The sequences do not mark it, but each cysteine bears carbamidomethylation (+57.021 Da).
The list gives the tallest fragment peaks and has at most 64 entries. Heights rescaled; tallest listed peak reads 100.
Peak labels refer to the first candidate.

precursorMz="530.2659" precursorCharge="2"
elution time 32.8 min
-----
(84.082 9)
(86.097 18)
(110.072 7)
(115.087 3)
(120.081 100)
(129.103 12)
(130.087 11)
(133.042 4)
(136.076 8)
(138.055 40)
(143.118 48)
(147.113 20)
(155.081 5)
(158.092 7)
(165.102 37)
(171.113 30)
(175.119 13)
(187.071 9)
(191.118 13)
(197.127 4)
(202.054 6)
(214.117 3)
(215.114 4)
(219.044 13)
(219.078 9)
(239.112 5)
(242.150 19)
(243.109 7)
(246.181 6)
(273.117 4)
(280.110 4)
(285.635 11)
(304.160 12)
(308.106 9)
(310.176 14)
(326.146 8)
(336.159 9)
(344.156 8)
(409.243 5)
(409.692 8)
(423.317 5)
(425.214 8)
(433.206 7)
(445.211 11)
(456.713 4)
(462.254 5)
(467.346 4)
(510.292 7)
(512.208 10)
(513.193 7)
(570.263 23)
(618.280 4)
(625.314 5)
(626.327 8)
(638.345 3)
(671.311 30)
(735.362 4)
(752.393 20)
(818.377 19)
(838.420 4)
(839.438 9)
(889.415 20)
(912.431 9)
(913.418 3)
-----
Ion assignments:
* 175.119 = y1
* 304.160 = y2
* 433.206 = y3
* 570.263 = y4
* 285.635 = y4++
* 671.311 = y5
* 336.159 = y5++
* 818.377 = y6
* 409.692 = y6++
* 889.415 = y7
* 445.211 = y7++
* 171.113 = b2
* 242.150 = b3
* 158.092 = y1-NH3
* 143.118 = a2
* 239.112 = internal-TH
* 86.097 = Imm-L/I
* 110.072 = Imm-H
* 120.081 = Imm-F
Best candidate: GLAFTHEER
Conf.: 99%
Next best: n/a
Molecular formula: C46H70N14O15; Theoretical neutral mass: 1058.5145 Da; Error: +2.6 ppm; Explained intensity: 50%; Bond coverage: 7 of 8; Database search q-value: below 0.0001; Observed mass: 1058.517 Da

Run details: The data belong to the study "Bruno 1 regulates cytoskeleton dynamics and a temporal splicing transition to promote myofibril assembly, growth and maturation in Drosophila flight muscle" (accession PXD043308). The biological material was derived from Drosophila melanogaster. Recorded for this sample: material: flight muscle. The peptides result from digestion with trypsin. Setup: Q Exactive HF, HCD.